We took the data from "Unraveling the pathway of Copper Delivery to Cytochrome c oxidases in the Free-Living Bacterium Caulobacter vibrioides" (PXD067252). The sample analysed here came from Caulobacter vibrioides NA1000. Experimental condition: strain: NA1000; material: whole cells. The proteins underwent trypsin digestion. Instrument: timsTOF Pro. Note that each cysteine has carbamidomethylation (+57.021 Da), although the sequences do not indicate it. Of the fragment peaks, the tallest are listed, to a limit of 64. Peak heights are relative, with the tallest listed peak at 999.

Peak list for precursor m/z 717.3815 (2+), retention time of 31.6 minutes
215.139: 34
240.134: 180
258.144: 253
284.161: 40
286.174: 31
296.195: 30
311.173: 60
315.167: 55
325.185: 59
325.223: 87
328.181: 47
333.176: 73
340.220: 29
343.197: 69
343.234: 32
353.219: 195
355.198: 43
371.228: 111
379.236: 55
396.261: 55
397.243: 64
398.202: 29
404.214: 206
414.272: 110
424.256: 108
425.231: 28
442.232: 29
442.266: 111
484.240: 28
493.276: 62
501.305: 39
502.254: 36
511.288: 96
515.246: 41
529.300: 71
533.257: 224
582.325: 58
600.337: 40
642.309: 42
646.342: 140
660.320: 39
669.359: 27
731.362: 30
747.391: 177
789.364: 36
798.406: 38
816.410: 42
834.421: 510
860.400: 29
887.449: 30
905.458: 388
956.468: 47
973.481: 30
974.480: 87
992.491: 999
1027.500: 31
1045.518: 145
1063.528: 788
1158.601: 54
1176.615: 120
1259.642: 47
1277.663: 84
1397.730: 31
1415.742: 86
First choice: GVTLASASTLEAEGK
Estimated confidence: firm
Competing matches: none found
Mods: none
Intensity explained: 83%
Bonds covered: 11 of 14
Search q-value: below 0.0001
Taxon: Caulobacter vibrioides
Measured neutral mass: 1432.748 Da
Residues whose order the peaks leave open: G1-V2, E13-K15
Peak labels:
| m/z | ion |
|---|---|
| 215.139 | internal TL |
| 240.134 | b3-H2O |
| 258.144 | b3 |
| 286.174 | internal TLA |
| 315.167 | y3-H2O |
| 333.176 | y3 |
| 343.197 | internal LASA |
| 343.234 | a4 |
| 353.219 | b4-H2O |
| 371.228 | b4 |
| 404.214 | y4 |
| 414.272 | a5 |
| 424.256 | b5-H2O |
| 442.266 | b5 |
| 501.305 | a6 |
| 511.288 | b6-H2O |
| 515.246 | y5-H2O |
| 529.300 | b6 |
| 533.257 | y5 |
| 582.325 | b7-H2O |
| 600.337 | b7 |
| 646.342 | y6 |
| 669.359 | b8-H2O |
| 747.391 | y7 |
| 816.410 | y8-H2O |
| 834.421 | y8 |
| 887.449 | y9-H2O |
| 905.458 | y9 |
| 974.480 | y10-H2O |
| 992.491 | y10 |
| 1045.518 | y11-H2O |
| 1063.528 | y11 |
| 1158.601 | y12-H2O |
| 1176.615 | y12 |
| 1259.642 | y13-H2O |
| 1277.663 | y13 |